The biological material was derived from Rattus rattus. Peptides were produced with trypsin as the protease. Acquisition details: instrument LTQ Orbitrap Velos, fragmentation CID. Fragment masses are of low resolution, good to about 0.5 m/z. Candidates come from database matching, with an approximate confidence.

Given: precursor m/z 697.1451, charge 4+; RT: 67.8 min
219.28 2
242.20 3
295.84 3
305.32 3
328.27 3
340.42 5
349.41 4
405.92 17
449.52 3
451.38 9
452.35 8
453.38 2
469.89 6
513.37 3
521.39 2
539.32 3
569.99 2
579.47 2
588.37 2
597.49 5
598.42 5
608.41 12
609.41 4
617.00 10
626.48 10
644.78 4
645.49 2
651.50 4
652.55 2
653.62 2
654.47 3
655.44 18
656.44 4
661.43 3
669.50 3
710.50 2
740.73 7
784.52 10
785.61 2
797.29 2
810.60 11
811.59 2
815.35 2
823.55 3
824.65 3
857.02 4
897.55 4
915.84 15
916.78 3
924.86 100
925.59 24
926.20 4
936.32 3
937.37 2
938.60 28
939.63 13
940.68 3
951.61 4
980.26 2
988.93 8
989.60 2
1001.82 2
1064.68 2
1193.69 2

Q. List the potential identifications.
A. [+304.2054]-FSSALQPGTLLDLLQIEGM[+15.9949]K[+304.2054] (high)

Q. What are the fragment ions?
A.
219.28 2 unassigned
242.20 3 unassigned
295.84 3 unassigned
305.32 3 unassigned
328.27 3 y(3)^2
340.42 5 unassigned
349.41 4 unassigned
405.92 17 b(5)^2
449.52 3 unassigned
451.38 9 y(1)
452.35 8 unassigned
453.38 2 unassigned
469.89 6 unassigned
513.37 3 y(6)^2
521.39 2 b(2)-18
539.32 3 b(2)
569.99 2 unassigned
579.47 2 unassigned
588.37 2 unassigned
597.49 5 unassigned
598.42 5 unassigned
608.41 12 b(3)-18
609.41 4 b(3)-18 isotope
617.00 10 unassigned
626.48 10 b(3) or y(8)^2
644.78 4 unassigned
645.49 2 unassigned
651.50 4 unassigned
652.55 2 unassigned
653.62 2 unassigned
654.47 3 unassigned
655.44 18 y(3)
656.44 4 y(3) isotope
661.43 3 unassigned
669.50 3 a(4)
710.50 2 b(11)^2
740.73 7 y(10)^2
784.52 10 y(4)
785.61 2 y(4) isotope
797.29 2 unassigned
810.60 11 b(5)
811.59 2 b(5) isotope
815.35 2 unassigned
823.55 3 unassigned
824.65 3 unassigned
857.02 4 unassigned
897.55 4 y(5)
915.84 15 y(14)-18^2
916.78 3 unassigned
924.86 100 y(14)^2
925.59 24 unassigned
926.20 4 unassigned
936.32 3 unassigned
937.37 2 unassigned
938.60 28 b(6)
939.63 13 b(6) isotope
940.68 3 unassigned
951.61 4 unassigned
980.26 2 unassigned
988.93 8 y(15)^2
989.60 2 unassigned
1001.82 2 b(16)^2
1064.68 2 a(8)
1193.69 2 b(9)

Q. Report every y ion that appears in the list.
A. y1, y3, y4, y5, y6, y10, y14 and y15.

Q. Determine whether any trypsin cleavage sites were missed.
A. No.

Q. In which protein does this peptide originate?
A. Vacuolar protein sorting 37C (Yeast) (Predicted) (Vps37c, M0R461, Rattus norvegicus), residues 91 to 110.

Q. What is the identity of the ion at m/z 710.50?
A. The identity of the m/z 710.50 peak is b(11)^2: the first 11 residues (FSSALQPGTLL), charge 2+.